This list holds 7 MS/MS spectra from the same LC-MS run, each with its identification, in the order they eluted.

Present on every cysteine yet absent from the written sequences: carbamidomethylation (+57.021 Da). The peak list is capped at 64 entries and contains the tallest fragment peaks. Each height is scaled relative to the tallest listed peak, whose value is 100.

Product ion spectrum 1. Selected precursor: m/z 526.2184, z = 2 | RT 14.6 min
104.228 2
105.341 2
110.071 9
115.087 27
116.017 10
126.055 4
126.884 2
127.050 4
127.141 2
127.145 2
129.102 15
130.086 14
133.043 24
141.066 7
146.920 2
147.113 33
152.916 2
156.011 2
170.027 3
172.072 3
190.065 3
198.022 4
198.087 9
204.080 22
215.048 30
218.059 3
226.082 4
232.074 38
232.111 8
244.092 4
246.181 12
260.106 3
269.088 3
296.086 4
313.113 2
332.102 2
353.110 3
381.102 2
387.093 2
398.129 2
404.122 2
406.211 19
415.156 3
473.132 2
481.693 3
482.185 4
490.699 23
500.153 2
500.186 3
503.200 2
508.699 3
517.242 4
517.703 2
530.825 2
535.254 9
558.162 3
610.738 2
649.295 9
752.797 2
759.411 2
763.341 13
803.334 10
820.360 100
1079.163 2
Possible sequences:
1) ACGNNECVK (near certain, 99%)
Chemical formula: C39H66N14O16S2 | Monoisotopic mass: 1050.4223 Da | Precursor mass error: -0.0 ppm | Measured neutral mass: 1050.422 Da
Annotated peaks:
104.228 2 unassigned
105.341 2 unassigned
110.071 9 unassigned
115.087 27 unassigned
116.017 10 unassigned
126.055 4 unassigned
126.884 2 unassigned
127.050 4 unassigned
127.141 2 unassigned
127.145 2 unassigned
129.102 15 y1-H2O
130.086 14 y1-NH3
133.043 24 Imm-C(cam)
141.066 7 unassigned
146.920 2 unassigned
147.113 33 y1
152.916 2 unassigned
156.011 2 unassigned
170.027 3 unassigned
172.072 3 int GN
190.065 3 int CG-CO
198.022 4 unassigned
198.087 9 unassigned
204.080 22 a2
215.048 30 unassigned
218.059 3 int CG
226.082 4 int NE-H2O
232.074 38 b2
232.111 8 int CV-CO
244.092 4 int NE
246.181 12 y2
260.106 3 int CV
269.088 3 unassigned
296.086 4 unassigned
313.113 2 unassigned
332.102 2 int CGN
353.110 3 unassigned
381.102 2 unassigned
387.093 2 unassigned
398.129 2 unassigned
404.122 2 int NEC
406.211 19 y3
415.156 3 int GNNE
473.132 2 unassigned
481.693 3 y8-H2O(2+)
482.185 4 y8-NH3(2+)
490.699 23 y8(2+)
500.153 2 b5-NH3
500.186 3 unassigned
503.200 2 unassigned
508.699 3 unassigned
517.242 4 y4-H2O
517.703 2 p-NH3(2+)
530.825 2 unassigned
535.254 9 y4
558.162 3 unassigned
610.738 2 unassigned
649.295 9 y5
752.797 2 unassigned
759.411 2 unassigned
763.341 13 y6
803.334 10 y7-NH3
820.360 100 y7
1079.163 2 unassigned

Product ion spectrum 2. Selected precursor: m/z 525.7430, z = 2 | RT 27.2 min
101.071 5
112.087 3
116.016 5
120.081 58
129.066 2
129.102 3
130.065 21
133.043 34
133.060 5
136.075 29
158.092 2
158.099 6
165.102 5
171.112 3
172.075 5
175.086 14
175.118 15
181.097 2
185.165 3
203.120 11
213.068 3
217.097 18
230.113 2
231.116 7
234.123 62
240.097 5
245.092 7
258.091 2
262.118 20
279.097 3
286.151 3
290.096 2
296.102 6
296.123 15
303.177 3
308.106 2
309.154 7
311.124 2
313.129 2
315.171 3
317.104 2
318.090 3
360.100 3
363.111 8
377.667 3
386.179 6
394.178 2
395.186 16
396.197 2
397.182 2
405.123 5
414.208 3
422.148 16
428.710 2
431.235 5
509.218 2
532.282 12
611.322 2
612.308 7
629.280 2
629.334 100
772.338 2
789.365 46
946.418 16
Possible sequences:
1) NFCPTQQR (near certain, 99%)
Chemical formula: C43H67N15O14S | Monoisotopic mass: 1049.4713 Da | Precursor mass error: +0.2 ppm | Measured neutral mass: 1049.471 Da
Annotated peaks:
101.071 5 Imm-Q
112.087 3 Imm-R-NH3
116.016 5 unassigned
120.081 58 Imm-F
129.066 2 unassigned
129.102 3 unassigned
130.065 21 unassigned
133.043 34 Imm-C(cam)
133.060 5 unassigned
136.075 29 unassigned
158.092 2 y1-NH3
158.099 6 unassigned
165.102 5 unassigned
171.112 3 unassigned
172.075 5 unassigned
175.086 14 unassigned
175.118 15 y1
181.097 2 unassigned
185.165 3 unassigned
203.120 11 unassigned
213.068 3 unassigned
217.097 18 unassigned
230.113 2 int TQ
231.116 7 unassigned
234.123 62 a2
240.097 5 unassigned
245.092 7 b2-NH3
258.091 2 int CP
262.118 20 b2
279.097 3 unassigned
286.151 3 y2-NH3
290.096 2 unassigned
296.102 6 unassigned
296.123 15 unassigned
303.177 3 y2
308.106 2 int FC
309.154 7 unassigned
311.124 2 unassigned
313.129 2 unassigned
315.171 3 y5(2+)
317.104 2 unassigned
318.090 3 unassigned
360.100 3 unassigned
363.111 8 unassigned
377.667 3 unassigned
386.179 6 y6-H2O(2+)
394.178 2 unassigned
395.186 16 y6(2+)
396.197 2 unassigned
397.182 2 unassigned
405.123 5 b3-NH3
414.208 3 y3-NH3
422.148 16 b3
428.710 2 unassigned
431.235 5 y3
509.218 2 unassigned
532.282 12 y4
611.322 2 y5-H2O
612.308 7 y5-NH3
629.280 2 unassigned
629.334 100 y5
772.338 2 y6-NH3
789.365 46 y6
946.418 16 unassigned

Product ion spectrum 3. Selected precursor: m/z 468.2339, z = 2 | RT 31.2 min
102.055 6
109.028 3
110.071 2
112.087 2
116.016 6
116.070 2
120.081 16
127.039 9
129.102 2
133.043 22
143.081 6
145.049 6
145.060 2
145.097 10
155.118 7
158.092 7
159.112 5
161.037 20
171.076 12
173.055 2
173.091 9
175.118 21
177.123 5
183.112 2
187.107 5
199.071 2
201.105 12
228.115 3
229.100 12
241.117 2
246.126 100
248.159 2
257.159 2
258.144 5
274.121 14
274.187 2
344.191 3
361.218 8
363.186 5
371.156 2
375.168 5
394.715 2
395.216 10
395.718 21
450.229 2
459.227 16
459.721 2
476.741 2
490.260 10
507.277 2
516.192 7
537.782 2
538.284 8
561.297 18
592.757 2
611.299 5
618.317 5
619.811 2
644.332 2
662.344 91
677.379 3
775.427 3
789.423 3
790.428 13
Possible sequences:
1) CITAESVR (near certain, 99%)
Chemical formula: C37H66N12O14S | Monoisotopic mass: 934.4542 Da | Precursor mass error: -1.0 ppm | Measured neutral mass: 934.453 Da
Annotated peaks:
102.055 6 Imm-E
109.028 3 unassigned
110.071 2 unassigned
112.087 2 Imm-R-NH3
116.016 6 unassigned
116.070 2 unassigned
120.081 16 unassigned
127.039 9 unassigned
129.102 2 unassigned
133.043 22 a1
143.081 6 unassigned
145.049 6 unassigned
145.060 2 unassigned
145.097 10 int TA-CO
155.118 7 unassigned
158.092 7 y1-NH3
159.112 5 int SV-CO
161.037 20 unassigned
171.076 12 unassigned
173.055 2 unassigned
173.091 9 int TA
175.118 21 y1
177.123 5 unassigned
183.112 2 unassigned
187.107 5 int SV
199.071 2 unassigned
201.105 12 unassigned
228.115 3 unassigned
229.100 12 unassigned
241.117 2 unassigned
246.126 100 a2
248.159 2 unassigned
257.159 2 y2-NH3
258.144 5 unassigned
274.121 14 b2
274.187 2 y2
344.191 3 y3-NH3
361.218 8 y3
363.186 5 unassigned
371.156 2 unassigned
375.168 5 b3
394.715 2 unassigned
395.216 10 unassigned
395.718 21 unassigned
450.229 2 unassigned
459.227 16 p-H2O(2+)
459.721 2 p-NH3(2+)
476.741 2 unassigned
490.260 10 y4
507.277 2 unassigned
516.192 7 unassigned
537.782 2 unassigned
538.284 8 unassigned
561.297 18 y5
592.757 2 unassigned
611.299 5 unassigned
618.317 5 unassigned
619.811 2 unassigned
644.332 2 y6-H2O
662.344 91 y6
677.379 3 unassigned
775.427 3 y7
789.423 3 unassigned
790.428 13 unassigned

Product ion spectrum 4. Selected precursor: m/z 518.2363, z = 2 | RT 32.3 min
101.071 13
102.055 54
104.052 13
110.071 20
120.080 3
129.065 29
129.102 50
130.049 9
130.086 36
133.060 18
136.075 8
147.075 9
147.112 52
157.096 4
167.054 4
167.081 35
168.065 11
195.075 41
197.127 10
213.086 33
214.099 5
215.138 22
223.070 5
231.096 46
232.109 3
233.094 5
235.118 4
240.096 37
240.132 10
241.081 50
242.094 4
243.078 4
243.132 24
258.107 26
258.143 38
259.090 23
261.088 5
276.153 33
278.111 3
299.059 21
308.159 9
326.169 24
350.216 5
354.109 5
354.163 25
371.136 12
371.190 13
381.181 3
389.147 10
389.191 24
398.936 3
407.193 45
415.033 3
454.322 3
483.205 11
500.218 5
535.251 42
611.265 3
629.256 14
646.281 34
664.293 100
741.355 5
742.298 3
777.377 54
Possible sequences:
1) EEIEQMEK (near certain, 99%)
Chemical formula: C42H70N10O18S | Monoisotopic mass: 1034.4590 Da | Precursor mass error: -0.9 ppm | Measured neutral mass: 1034.458 Da
Annotated peaks:
101.071 13 Imm-Q
102.055 54 a1
104.052 13 Imm-M
110.071 20 unassigned
120.080 3 unassigned
129.065 29 unassigned
129.102 50 y1-H2O
130.049 9 unassigned
130.086 36 y1-NH3
133.060 18 unassigned
136.075 8 unassigned
147.075 9 unassigned
147.112 52 y1
157.096 4 unassigned
167.054 4 unassigned
167.081 35 unassigned
168.065 11 unassigned
195.075 41 unassigned
197.127 10 unassigned
213.086 33 unassigned
214.099 5 unassigned
215.138 22 int EI-CO
223.070 5 unassigned
231.096 46 a2
232.109 3 unassigned
233.094 5 int ME-CO
235.118 4 unassigned
240.096 37 int EQ-H2O
240.132 10 unassigned
241.081 50 b2-H2O
242.094 4 unassigned
243.078 4 int ME-H2O
243.132 24 int EI
258.107 26 int EQ
258.143 38 y2-H2O
259.090 23 b2
261.088 5 int ME
276.153 33 y2
278.111 3 unassigned
299.059 21 unassigned
308.159 9 unassigned
326.169 24 unassigned
350.216 5 unassigned
354.109 5 unassigned
354.163 25 b3-H2O
371.136 12 int EQM-H2O
371.190 13 int IEQ
381.181 3 unassigned
389.147 10 int EQM
389.191 24 y6(2+)
398.936 3 unassigned
407.193 45 y3
415.033 3 unassigned
454.322 3 unassigned
483.205 11 b4-H2O
500.218 5 unassigned
535.251 42 y4
611.265 3 b5-H2O
629.256 14 unassigned
646.281 34 y5-H2O
664.293 100 y5
741.355 5 unassigned
742.298 3 b6-H2O
777.377 54 y6

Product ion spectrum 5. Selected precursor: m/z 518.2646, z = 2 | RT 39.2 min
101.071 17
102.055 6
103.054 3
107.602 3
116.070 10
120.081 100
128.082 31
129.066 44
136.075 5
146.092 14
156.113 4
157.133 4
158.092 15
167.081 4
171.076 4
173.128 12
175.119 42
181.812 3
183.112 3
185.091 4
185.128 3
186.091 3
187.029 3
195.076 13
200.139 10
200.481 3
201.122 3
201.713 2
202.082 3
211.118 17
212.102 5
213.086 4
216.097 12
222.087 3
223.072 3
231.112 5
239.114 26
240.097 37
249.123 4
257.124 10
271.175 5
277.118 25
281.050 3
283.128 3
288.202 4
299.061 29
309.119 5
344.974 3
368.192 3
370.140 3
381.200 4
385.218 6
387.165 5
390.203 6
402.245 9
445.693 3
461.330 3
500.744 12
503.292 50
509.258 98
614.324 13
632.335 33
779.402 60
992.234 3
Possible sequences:
1) QQFETNIR (near certain, 99%)
Chemical formula: C44H70N14O15 | Monoisotopic mass: 1034.5145 Da | Precursor mass error: +0.1 ppm | Measured neutral mass: 1034.515 Da
Annotated peaks:
101.071 17 a1
102.055 6 Imm-E
103.054 3 unassigned
107.602 3 unassigned
116.070 10 unassigned
120.081 100 Imm-F
128.082 31 unassigned
129.066 44 unassigned
136.075 5 unassigned
146.092 14 unassigned
156.113 4 unassigned
157.133 4 unassigned
158.092 15 y1-NH3
167.081 4 unassigned
171.076 4 unassigned
173.128 12 unassigned
175.119 42 y1
181.812 3 unassigned
183.112 3 unassigned
185.091 4 unassigned
185.128 3 unassigned
186.091 3 unassigned
187.029 3 unassigned
195.076 13 unassigned
200.139 10 unassigned
200.481 3 unassigned
201.122 3 unassigned
201.713 2 unassigned
202.082 3 unassigned
211.118 17 unassigned
212.102 5 unassigned
213.086 4 unassigned
216.097 12 int TN
222.087 3 unassigned
223.072 3 unassigned
231.112 5 unassigned
239.114 26 b2-H2O
240.097 37 b2-NH3
249.123 4 int FE-CO
257.124 10 b2
271.175 5 y2-NH3
277.118 25 int FE
281.050 3 unassigned
283.128 3 unassigned
288.202 4 y2
299.061 29 unassigned
309.119 5 unassigned
344.974 3 unassigned
368.192 3 unassigned
370.140 3 unassigned
381.200 4 y6-H2O(2+)
385.218 6 y3-NH3
387.165 5 b3-NH3
390.203 6 y6(2+)
402.245 9 y3
445.693 3 unassigned
461.330 3 unassigned
500.744 12 unassigned
503.292 50 y4
509.258 98 p-H2O(2+)
614.324 13 y5-H2O
632.335 33 y5
779.402 60 y6
992.234 3 unassigned

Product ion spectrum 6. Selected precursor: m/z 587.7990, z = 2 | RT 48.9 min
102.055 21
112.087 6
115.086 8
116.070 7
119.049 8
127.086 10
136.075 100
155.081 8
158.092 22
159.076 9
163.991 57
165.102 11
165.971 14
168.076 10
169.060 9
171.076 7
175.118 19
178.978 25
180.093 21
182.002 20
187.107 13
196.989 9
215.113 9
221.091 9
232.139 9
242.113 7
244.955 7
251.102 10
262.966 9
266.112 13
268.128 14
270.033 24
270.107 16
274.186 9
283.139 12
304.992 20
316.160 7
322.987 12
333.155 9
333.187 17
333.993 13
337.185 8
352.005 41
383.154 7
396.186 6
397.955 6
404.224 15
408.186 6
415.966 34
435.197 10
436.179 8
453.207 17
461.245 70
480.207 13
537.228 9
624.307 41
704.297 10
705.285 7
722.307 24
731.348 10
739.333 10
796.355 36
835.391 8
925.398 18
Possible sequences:
1) TGTAICIEGPR (very likely, 90%)
Chemical formula: C48H83N15O17S | Monoisotopic mass: 1173.5812 Da | Precursor mass error: +1.9 ppm | Measured neutral mass: 1173.583 Da
Annotated peaks:
102.055 21 Imm-E
112.087 6 Imm-R-NH3
115.086 8 unassigned
116.070 7 unassigned
119.049 8 unassigned
127.086 10 unassigned
136.075 100 unassigned
155.081 8 unassigned
158.092 22 y1-NH3
159.076 9 b2
163.991 57 unassigned
165.102 11 unassigned
165.971 14 unassigned
168.076 10 unassigned
169.060 9 unassigned
171.076 7 unassigned
175.118 19 y1
178.978 25 unassigned
180.093 21 unassigned
182.002 20 unassigned
187.107 13 unassigned
196.989 9 unassigned
215.113 9 unassigned
221.091 9 unassigned
232.139 9 unassigned
242.113 7 b3-H2O
244.955 7 unassigned
251.102 10 unassigned
262.966 9 unassigned
266.112 13 unassigned
268.128 14 unassigned
270.033 24 unassigned
270.107 16 unassigned
274.186 9 unassigned
283.139 12 unassigned
304.992 20 unassigned
316.160 7 unassigned
322.987 12 unassigned
333.155 9 unassigned
333.187 17 unassigned
333.993 13 unassigned
337.185 8 unassigned
352.005 41 unassigned
383.154 7 unassigned
396.186 6 unassigned
397.955 6 unassigned
404.224 15 unassigned
408.186 6 unassigned
415.966 34 unassigned
435.197 10 unassigned
436.179 8 unassigned
453.207 17 unassigned
461.245 70 unassigned
480.207 13 unassigned
537.228 9 unassigned
624.307 41 unassigned
704.297 10 unassigned
705.285 7 unassigned
722.307 24 unassigned
731.348 10 y6
739.333 10 unassigned
796.355 36 unassigned
835.391 8 unassigned
925.398 18 unassigned

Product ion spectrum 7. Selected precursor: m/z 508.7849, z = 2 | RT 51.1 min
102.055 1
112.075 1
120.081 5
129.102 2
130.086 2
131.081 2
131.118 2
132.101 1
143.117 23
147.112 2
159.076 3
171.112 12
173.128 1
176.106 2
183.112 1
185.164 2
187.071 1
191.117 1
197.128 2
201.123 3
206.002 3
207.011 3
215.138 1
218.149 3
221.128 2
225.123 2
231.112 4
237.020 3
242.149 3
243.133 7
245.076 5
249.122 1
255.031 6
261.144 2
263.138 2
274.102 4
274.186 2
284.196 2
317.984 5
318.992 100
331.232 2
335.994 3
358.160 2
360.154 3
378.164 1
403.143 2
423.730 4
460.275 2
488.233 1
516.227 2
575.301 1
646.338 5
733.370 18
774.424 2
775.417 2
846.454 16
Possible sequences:
1) AVISADELAK (near certain, 99%)
Chemical formula: C44H77N11O16 | Monoisotopic mass: 1015.5550 Da | Precursor mass error: +0.3 ppm | Measured neutral mass: 1015.555 Da
Annotated peaks:
102.055 1 Imm-E
112.075 1 unassigned
120.081 5 unassigned
129.102 2 y1-H2O
130.086 2 y1-NH3
131.081 2 unassigned
131.118 2 unassigned
132.101 1 unassigned
143.117 23 a2
147.112 2 y1
159.076 3 unassigned
171.112 12 b2
173.128 1 unassigned
176.106 2 unassigned
183.112 1 unassigned
185.164 2 unassigned
187.071 1 unassigned
191.117 1 unassigned
197.128 2 unassigned
201.123 3 y2-NH3
206.002 3 unassigned
207.011 3 unassigned
215.138 1 unassigned
218.149 3 y2
221.128 2 unassigned
225.123 2 unassigned
231.112 4 unassigned
237.020 3 unassigned
242.149 3 unassigned
243.133 7 unassigned
245.076 5 unassigned
249.122 1 unassigned
255.031 6 unassigned
261.144 2 unassigned
263.138 2 unassigned
274.102 4 int SAD
274.186 2 unassigned
284.196 2 b3
317.984 5 unassigned
318.992 100 unassigned
331.232 2 y3
335.994 3 unassigned
358.160 2 int DEL
360.154 3 unassigned
378.164 1 unassigned
403.143 2 int SADE
423.730 4 y8(2+)
460.275 2 y4
488.233 1 unassigned
516.227 2 unassigned
575.301 1 y5
646.338 5 y6
733.370 18 y7
774.424 2 unassigned
775.417 2 unassigned
846.454 16 y8

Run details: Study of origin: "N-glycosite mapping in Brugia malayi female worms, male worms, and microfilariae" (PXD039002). The specimen is from Brugia malayi. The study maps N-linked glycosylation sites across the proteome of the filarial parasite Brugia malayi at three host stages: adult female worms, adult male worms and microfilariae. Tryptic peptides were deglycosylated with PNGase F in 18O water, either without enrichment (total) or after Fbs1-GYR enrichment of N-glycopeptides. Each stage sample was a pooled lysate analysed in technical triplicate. Experimental condition: material: whole worms; time: adult female; treatment: PNGase F deglycosylation in 18O water; extract: total tryptic peptides (no enrichment). The protease used was trypsin. Instrument: Q Exactive; fragmentation: HCD.